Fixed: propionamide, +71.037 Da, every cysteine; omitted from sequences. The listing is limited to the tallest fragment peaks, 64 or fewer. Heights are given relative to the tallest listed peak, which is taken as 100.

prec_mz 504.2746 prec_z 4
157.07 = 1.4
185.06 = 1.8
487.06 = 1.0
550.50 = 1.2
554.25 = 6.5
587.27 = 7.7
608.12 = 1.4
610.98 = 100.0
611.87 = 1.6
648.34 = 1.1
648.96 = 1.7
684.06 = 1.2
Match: ALAVLHYFVDEGAVKPER
Assignment confidence: highly likely
Alternatives: none found
Modified residues: none | Formula: C93H144N24O26 | Monoisotopic mass: 2013.0684 Da | Precursor mass error: +0.5 ppm | Bonds covered: 2 of 17
Fragment matches: 554.25: y(14)(3+); 610.98: y(16)(3+)

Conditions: Recorded for this sample: run type: fraction series; organism: Methanosaeta and Candidatus Velamenicoccus archaeovorus (enrichment culture); material: cells; medium: methanogenic medium with limonene as carbon source; fraction: gel slice 10. Protease for the digest: trypsin. Spectra were recorded on LTQ Orbitrap Velos using CID fragmentation. Fragments were measured at unit resolution, so match them within 0.5 m/z.